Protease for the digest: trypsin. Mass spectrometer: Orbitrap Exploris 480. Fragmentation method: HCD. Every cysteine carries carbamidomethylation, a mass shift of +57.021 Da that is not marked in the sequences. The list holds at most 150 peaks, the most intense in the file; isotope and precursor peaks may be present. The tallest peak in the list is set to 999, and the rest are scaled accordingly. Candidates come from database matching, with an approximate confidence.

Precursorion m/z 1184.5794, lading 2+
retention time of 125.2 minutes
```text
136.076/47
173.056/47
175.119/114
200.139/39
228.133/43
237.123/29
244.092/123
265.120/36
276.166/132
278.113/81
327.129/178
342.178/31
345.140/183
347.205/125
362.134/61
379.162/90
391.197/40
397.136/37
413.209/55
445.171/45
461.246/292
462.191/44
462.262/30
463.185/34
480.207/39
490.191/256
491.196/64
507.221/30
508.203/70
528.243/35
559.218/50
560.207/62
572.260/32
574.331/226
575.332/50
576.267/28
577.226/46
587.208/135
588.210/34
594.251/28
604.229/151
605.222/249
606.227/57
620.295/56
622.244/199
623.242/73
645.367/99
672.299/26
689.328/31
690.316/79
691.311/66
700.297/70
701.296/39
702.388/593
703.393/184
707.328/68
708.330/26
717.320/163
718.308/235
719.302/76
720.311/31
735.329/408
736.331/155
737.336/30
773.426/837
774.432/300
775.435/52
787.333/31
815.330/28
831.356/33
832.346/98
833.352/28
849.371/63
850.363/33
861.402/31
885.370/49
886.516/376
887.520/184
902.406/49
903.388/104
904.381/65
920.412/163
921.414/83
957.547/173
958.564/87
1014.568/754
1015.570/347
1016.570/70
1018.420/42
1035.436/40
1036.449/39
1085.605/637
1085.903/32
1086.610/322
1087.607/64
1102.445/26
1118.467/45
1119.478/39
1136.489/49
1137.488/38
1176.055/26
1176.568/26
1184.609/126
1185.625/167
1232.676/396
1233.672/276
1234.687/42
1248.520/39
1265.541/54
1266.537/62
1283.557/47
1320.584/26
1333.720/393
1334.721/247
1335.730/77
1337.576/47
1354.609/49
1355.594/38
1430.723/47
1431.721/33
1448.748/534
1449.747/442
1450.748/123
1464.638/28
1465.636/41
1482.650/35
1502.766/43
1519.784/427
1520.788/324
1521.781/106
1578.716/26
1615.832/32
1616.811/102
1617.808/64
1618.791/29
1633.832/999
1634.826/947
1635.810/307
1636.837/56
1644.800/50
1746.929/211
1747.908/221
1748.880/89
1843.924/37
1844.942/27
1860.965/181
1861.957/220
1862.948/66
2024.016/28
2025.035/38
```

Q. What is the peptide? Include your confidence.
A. DGATYNINADTFAGAIAGALNATR - very strong

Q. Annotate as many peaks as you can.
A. 1633.832 [y17] | 1634.826 [y17 isotope] | 773.426 [y8] | 1014.568 [y11] | 1085.605 [y12] | 702.388 [y7] | 1448.748 [y15] | 1449.747 [y15 isotope] | 1519.784 [y16] | 735.329 [b7] | 1232.676 [y13] | 1333.720 [y14] | 886.516 [y9] | 1015.570 [y11 isotope] | 1520.788 [y16 isotope] | 1086.610 [y12 isotope] | 774.432 [y8 isotope] | 461.246 [y4] | 1233.672 [y13 isotope] | 490.191 [b5-H2O] | 605.222 [b6-NH3] | 1334.721 [y14 isotope] | 718.308 [b7-NH3] | 574.331 [y5] | 1861.957 [y19 isotope] | 1746.929 [y18] | 622.244 [b6] | 703.393 [y7 isotope] | 887.520 [y9 isotope] | 345.140 [b4] | 1860.965 [y19] | 327.129 [b4-H2O] | 957.547 [y10] | 717.320 [b7-H2O] | 920.412 [b9] | 736.331 [b7 isotope] | 604.229 [b6-H2O] | 276.166 [y2] | 347.205 [y3] | 244.092 [b3] | 1450.748 [y15 2nd isotope] | 175.119 [y1] | 1521.781 [y16 2nd isotope] | 903.388 [b9-NH3] | 1616.811 [y17-NH3] | 645.367 [y6] | 832.346 [b8-NH3] | 379.162 [int(TYN)] | 921.414 [b9 isotope] | 278.113 [int(YN)] | 1335.730 [y14 2nd isotope] | 623.242 [b6 isotope] | 1016.570 [y11 2nd isotope] | 508.203 [b5] | 1862.948 [y19 2nd isotope] | 1087.607 [y12 2nd isotope] | 491.196 [b5-H2O isotope] | 1617.808 [y17-NH3 isotope] | 849.371 [b8] | 1266.537 [b12-NH3] | 606.227 [b6-NH3 isotope] | 1265.541 [b12-H2O] | 775.435 [y8 2nd isotope] | 575.332 [y5 isotope] | 902.406 [b9-H2O] | 1136.489 [b11] | 1337.576 [b13-NH3] | 136.076 [Imm-Y] | 173.056 [b2] | 1430.723 [y15-H2O] | 1283.557 [b12] | 1118.467 [b11-H2O] | 1502.766 [y16-NH3] | 228.133 [int(NI)] | 1018.420 [b10-NH3] | 1465.636 [b15-NH3] | 391.197 [int(YNI)] | 1035.436 [b10] | 200.139 [int(NI-CO)] | 1119.478 [b11-H2O isotope] | 480.207 [a5] | 2025.035 [y20 isotope] | 1137.488 [b11 isotope] | 1843.924 [y19-NH3] | 265.120 [int(TY)] | 1482.650 [b15] | 1431.721 [y15-H2O isotope] | 831.356 [b8-H2O] | 1615.832 [y17-H2O] | 342.178 [int(NIN)] | 737.336 [b7 2nd isotope] | 237.123 [int(TY-CO)] | 594.251 [a6] | 833.352 [b8-NH3 isotope] | 1464.638 [b15-H2O] | 2024.016 [y20] | 1844.942 [y19-NH3 isotope] | 1176.055 [parent-NH3++] | 1578.716 [b16-NH3]

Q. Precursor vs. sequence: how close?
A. The error is -0.5 ppm relative to the theoretical m/z of 1184.5800.

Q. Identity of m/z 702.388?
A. m/z 702.388 = y7; the last 7 residues (GALNATR), charge 1+.

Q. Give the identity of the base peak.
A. m/z 1633.832 is identified as y17, representing the last 17 residues (NADTFAGAIAGALNATR), charge 1+.